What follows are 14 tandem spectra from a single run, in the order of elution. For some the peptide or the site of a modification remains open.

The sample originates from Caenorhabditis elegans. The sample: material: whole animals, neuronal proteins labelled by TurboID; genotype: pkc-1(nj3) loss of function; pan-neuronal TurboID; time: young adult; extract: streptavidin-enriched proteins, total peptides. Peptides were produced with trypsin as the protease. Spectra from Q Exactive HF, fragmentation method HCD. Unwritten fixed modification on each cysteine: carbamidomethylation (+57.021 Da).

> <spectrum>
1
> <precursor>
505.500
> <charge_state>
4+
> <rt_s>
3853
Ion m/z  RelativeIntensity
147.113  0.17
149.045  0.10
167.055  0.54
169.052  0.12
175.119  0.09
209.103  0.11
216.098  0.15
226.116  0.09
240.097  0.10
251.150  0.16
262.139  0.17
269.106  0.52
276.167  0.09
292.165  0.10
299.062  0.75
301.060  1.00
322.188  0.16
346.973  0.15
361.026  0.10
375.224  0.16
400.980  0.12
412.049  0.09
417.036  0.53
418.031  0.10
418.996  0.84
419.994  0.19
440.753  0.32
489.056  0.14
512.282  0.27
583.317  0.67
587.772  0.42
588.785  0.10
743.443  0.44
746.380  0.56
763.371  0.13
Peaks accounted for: 147.113 y1, 216.098 b2, 262.139 y2, 292.165 y5++, 322.188 AHL internal, 375.224 y3, 512.282 y4, 583.317 y5, 587.772 b11++, 746.380 y6
Sequence: TNKKDEETGGNVYAHLDK - 0.90
Modifications: none
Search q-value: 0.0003
From protein: Probable coatomer subunit gamma (copg-1, Q22498)

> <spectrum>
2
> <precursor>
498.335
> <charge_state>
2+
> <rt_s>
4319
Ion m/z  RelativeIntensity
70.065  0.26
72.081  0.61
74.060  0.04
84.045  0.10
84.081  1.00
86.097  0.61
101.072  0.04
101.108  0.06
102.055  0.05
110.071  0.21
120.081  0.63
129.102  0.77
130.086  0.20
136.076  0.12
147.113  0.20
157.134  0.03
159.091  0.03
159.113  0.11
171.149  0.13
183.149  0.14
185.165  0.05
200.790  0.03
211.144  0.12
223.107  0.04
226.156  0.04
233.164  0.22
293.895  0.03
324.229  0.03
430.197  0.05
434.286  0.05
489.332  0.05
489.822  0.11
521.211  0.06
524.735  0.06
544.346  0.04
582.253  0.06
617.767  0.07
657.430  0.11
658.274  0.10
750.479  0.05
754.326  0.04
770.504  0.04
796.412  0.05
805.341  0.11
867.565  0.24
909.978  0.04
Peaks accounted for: 70.065 Imm-P, 72.081 Imm-V, 84.081 Imm-K-NH3, 86.097 Imm-L/I, 101.108 a1, 129.102 y1-H2O, 130.086 y1-NH3, 147.113 y1, 226.156 b2, 324.229 PII internal, 434.286 y8++, 489.332 p-H2O++, 489.822 p-NH3++, 544.346 y5, 657.430 y6, 750.479 b7, 867.565 y8
Sequence: KPIIINAVK - 0.99
Modifications: none
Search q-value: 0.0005
From protein: Arrestin C-terminal-like domain-containing protein (arrd-25, Q17624)

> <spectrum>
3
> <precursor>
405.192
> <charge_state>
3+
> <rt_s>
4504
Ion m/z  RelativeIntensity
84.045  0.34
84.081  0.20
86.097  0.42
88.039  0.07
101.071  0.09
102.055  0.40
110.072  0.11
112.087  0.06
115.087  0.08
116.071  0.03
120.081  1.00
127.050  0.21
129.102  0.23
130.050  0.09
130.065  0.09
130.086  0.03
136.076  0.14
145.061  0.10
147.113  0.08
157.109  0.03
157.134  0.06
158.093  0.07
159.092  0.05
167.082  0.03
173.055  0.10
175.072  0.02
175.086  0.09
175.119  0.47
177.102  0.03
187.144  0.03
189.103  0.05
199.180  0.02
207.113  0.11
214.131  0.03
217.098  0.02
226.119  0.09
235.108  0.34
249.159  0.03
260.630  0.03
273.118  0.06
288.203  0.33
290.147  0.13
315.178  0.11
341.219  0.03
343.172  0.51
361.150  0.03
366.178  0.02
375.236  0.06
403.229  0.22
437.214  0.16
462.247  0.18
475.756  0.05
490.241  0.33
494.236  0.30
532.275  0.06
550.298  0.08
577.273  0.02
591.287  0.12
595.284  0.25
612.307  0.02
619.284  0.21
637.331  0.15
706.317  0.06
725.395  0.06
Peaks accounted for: 84.045 Imm-E-H2O, 88.039 Imm-D, 102.055 Imm-E, 112.087 Imm-R-NH3, 120.081 Imm-F, 157.109 y1-H2O, 158.093 y1-NH3, 175.119 y1, 214.131 b2, 273.118 y2-NH3, 290.147 y2, 315.178 a3, 343.172 b3, 437.214 y3, 462.247 a4, 490.241 b4, 494.236 y4, 577.273 y5-H2O, 591.287 a5, 595.284 y5, 619.284 b5, 706.317 y6-H2O
Sequence: RGEFETGFDR - 0.99
Modifications: none
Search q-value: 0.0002
From protein: Tr-type G domain-containing protein (erfa-3, O45622)

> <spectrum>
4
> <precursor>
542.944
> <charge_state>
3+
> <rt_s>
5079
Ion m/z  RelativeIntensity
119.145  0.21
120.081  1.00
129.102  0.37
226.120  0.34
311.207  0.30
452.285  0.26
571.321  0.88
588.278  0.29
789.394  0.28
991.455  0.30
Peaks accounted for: 129.102 y1-H2O, 226.120 PGA internal, 452.285 b5, 571.321 y5, 588.278 y11++, 789.394 y7, 991.455 y9
Sequence: LPGALPSSDSMSLHSK - 0.90
Modifications: none
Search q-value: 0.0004
From protein: RAVE complex protein Rav1 C-terminal domain-containing protein (rbc-1, A0A4V0IKJ4)

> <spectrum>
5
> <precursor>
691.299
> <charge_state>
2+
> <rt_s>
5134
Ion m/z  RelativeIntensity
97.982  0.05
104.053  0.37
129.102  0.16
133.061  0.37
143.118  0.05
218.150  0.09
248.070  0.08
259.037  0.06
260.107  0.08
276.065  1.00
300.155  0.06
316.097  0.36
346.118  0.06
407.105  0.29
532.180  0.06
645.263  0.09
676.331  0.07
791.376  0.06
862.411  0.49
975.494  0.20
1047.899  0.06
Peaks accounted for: 104.053 Imm-M, 218.150 y2, 248.070 a2, 276.065 b2, 300.155 IAD internal, 346.118 CGQ internal, 407.105 b3, 791.376 y7, 862.411 y8, 975.494 y9
Sequence: DCMIADCGQLKA - 0.90
Modifications: only the fixed ones
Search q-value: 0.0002
From protein: Peptidyl-prolyl cis-trans isomerase 3 (cyn-3, P52011)

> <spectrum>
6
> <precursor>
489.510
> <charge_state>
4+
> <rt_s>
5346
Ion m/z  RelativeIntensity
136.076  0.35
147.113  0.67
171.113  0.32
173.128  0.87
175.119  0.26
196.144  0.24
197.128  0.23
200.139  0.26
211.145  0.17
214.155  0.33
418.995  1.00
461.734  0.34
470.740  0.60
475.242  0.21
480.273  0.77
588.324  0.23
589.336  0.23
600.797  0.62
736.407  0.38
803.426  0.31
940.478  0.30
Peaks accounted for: 136.076 Imm-Y, 171.113 a2, 175.119 y1, 211.145 PL internal, 461.734 y7-H2O++, 470.740 y7++, 475.242 y3, 588.324 y4, 600.797 y9++, 803.426 y6, 940.478 y7
Sequence: TPLATVTAPYHTNIHYR - 0.90
Modifications: none
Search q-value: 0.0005
From protein: Uncharacterized protein (CELE_ZK1058.9, C9IY21)

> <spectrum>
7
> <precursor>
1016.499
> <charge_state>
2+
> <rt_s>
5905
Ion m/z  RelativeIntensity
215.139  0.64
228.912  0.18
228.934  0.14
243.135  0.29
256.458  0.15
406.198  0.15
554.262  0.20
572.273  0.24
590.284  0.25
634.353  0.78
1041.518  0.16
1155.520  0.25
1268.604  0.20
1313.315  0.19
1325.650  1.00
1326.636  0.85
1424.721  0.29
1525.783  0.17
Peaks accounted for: 215.139 a2, 243.135 b2, 406.198 b3, 590.284 b5-H2O, 634.353 y5, 1155.520 y9, 1268.604 y10, 1325.650 y11, 1424.721 y12, 1525.783 y13
Sequence: EIYTTVGIDYNEPKFDK - 0.99
Modifications: none
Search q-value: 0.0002
From protein: Propionyl-CoA carboxylase alpha chain, mitochondrial (pcca-1, Q19842)

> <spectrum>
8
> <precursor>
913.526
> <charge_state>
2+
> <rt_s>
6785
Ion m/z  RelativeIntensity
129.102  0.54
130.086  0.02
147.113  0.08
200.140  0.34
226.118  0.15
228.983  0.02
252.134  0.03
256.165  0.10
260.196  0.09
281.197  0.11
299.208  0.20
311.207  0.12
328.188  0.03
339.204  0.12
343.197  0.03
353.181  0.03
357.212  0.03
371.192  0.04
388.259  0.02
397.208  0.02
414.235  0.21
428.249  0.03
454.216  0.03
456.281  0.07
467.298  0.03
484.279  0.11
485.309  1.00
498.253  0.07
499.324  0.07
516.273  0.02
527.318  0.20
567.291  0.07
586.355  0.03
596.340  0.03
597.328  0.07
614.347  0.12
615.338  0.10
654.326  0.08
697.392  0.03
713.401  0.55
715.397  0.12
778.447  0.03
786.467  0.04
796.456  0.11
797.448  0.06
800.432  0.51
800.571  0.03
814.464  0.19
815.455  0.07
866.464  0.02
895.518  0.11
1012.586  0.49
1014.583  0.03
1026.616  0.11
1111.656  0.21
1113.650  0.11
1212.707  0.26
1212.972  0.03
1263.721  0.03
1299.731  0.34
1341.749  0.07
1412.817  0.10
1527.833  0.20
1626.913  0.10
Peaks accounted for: 129.102 y1-H2O, 130.086 y1-NH3, 147.113 y1, 200.140 b2, 226.118 PGA internal, 260.196 y2, 281.197 b3-H2O, 299.208 b3, 328.188 VDL internal, 339.204 PGAI internal, 343.197 KVD internal, 388.259 y4, 397.208 b4-NH3, 414.235 b4, 456.281 KVDL internal, 485.309 y5, 499.324 a5, 527.318 b5, 586.355 a6, 596.340 b6-H2O, 597.328 b6-NH3, 614.347 b6, 697.392 b7-H2O, 713.401 y7, 715.397 b7, 786.467 a8, 796.456 b8-H2O, 797.448 b8-NH3, 800.432 y8, 814.464 b8, 895.518 b9-H2O, 1012.586 y10, 1026.616 b10, 1111.656 y11, 1113.650 b11, 1212.707 y12, 1299.731 y13, 1341.749 b13, 1412.817 y14, 1527.833 y15, 1626.913 y16
Sequence: AKVDLSTVVLSPMPGAIK - 0.99
Modifications: none
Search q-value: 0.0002
From protein: Propionyl-CoA carboxylase alpha chain, mitochondrial (pcca-1, Q19842)

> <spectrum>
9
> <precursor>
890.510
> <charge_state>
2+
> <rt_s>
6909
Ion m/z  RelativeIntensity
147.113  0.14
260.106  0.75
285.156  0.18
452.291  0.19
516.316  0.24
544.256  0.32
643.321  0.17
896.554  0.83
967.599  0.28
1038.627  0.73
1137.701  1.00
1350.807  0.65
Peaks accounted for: 147.113 y1, 260.106 b3, 285.156 VAGG internal, 516.316 y6, 544.256 b7, 643.321 b8, 896.554 y10, 967.599 y11, 1038.627 y12, 1137.701 y13, 1350.807 y16
Sequence: AGMVAGGVVAAPVALAAVGAK - 0.90
Modifications: none
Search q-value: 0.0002
From protein: AO13 ankyrin (unc-44, Q17343)

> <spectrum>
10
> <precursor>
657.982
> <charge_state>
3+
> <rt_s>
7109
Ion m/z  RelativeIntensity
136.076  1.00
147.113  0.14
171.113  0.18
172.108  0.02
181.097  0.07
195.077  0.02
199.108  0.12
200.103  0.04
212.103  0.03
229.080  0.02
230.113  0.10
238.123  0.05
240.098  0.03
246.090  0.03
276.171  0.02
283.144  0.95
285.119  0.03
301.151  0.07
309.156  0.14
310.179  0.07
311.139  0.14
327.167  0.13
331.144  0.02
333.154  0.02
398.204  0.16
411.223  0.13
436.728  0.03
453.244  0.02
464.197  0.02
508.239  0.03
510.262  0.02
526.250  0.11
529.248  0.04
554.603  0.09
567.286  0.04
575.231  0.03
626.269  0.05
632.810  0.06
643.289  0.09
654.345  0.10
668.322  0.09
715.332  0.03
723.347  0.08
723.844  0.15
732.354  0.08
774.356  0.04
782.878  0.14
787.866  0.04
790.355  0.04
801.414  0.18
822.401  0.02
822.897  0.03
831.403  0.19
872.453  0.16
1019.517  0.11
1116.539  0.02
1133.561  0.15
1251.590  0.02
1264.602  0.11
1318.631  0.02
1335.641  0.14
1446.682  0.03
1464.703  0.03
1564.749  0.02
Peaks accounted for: 136.076 Imm-Y, 147.113 y1, 171.113 PT-CO internal, 172.108 QA-CO internal, 181.097 PT-H2O internal, 199.108 PT internal, 200.103 QA internal, 212.103 TQ-H2O internal, 230.113 TQ internal, 246.090 MN internal, 276.171 FK internal, 283.144 a2, 301.151 TQA internal, 309.156 PTQ-H2O internal, 310.179 y2, 311.139 b2, 327.167 PTQ internal, 331.144 QAM internal, 333.154 NFA internal, 398.204 PTQA internal, 411.223 y3, 436.728 y7++, 464.197 AMNF internal, 508.239 y4-H2O, 510.262 y8++, 526.250 y4, 554.603 y14+++, 567.286 y9++, 632.810 y10++, 643.289 PTQAMN internal, 654.345 y5, 668.322 y11++, 715.332 b12-NH3++, 723.347 y12-H2O++, 723.844 b12++, 732.354 y12++, 774.356 y13-NH3++, 782.878 y13++, 801.414 y6, 822.401 y14-H2O++, 822.897 y14-NH3++, 831.403 y14++, 872.453 y7, 1019.517 y8, 1116.539 y9-NH3, 1133.561 y9, 1264.602 y10, 1335.641 y11, 1446.682 b12, 1564.749 y13
Sequence: YFPTQAMNFAFKDTYK - 0.99
Modifications: none
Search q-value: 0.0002

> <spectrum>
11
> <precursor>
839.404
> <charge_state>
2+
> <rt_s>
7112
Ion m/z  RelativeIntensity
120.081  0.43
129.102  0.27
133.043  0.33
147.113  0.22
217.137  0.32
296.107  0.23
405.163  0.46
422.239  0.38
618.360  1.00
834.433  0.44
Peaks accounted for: 120.081 Imm-F, 129.102 y1-H2O, 133.043 Imm-C(cam), 147.113 y1, 217.137 a2, 405.163 b3, 422.239 y3, 618.360 y5, 834.433 y7
Sequence: MLCYYLSEPVFQK - 0.90
Modifications: only the fixed ones
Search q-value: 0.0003
From protein: Puromycin-sensitive aminopeptidase (pam-1, Q4TT88)

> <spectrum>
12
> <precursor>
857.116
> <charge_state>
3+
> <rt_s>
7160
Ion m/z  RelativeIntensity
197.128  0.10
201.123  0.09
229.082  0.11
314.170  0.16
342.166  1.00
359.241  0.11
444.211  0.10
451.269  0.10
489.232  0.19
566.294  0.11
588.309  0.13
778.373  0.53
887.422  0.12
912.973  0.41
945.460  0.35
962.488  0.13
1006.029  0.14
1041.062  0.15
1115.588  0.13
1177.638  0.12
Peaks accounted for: 229.082 b2, 314.170 a3, 342.166 b3, 359.241 y3, 444.211 EGKE internal, 489.232 b4, 588.309 y6, 912.973 y17++, 945.460 y9, 1041.062 y20++
Sequence: (+42.01)-ADLFAGKPLINQEGKELDGGDALR - 0.90
Modifications: acetylation on the N-terminus
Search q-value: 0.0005
From protein: Thioredoxin domain-containing protein (C35B1.5, O45060)

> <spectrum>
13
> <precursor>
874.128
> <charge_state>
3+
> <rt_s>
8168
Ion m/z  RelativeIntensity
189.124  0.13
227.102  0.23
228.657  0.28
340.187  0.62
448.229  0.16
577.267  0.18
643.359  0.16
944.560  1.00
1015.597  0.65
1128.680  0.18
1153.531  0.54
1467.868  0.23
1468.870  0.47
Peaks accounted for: 189.124 y2, 227.102 EP internal, 340.187 PEL internal, 448.229 b5-H2O, 577.267 b11++, 643.359 PLRFE internal, 944.560 y8, 1015.597 y9, 1128.680 y10, 1153.531 b11, 1467.868 y13
Sequence: GAHTVTTQNNEPELLAPLRFEIVA - 0.60; else something unlisted - 0.40

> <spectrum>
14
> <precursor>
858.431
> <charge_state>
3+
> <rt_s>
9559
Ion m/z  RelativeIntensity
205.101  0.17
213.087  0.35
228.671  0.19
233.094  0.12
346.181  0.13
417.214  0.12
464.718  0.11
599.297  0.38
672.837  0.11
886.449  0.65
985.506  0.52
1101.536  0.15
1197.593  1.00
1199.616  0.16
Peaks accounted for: 205.101 a2, 213.087 PD internal, 233.094 b2, 346.181 b3, 417.214 b4, 599.297 y11++, 672.837 y12++, 886.449 y8, 985.506 y9, 1197.593 y11
Sequence: TMLAMPETALGLFPDVGGSYFLSR - 0.90
Modifications: none
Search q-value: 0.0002
From protein: 3-hydroxyisobutyryl-CoA hydrolase, mitochondrial (hach-1, Q19278)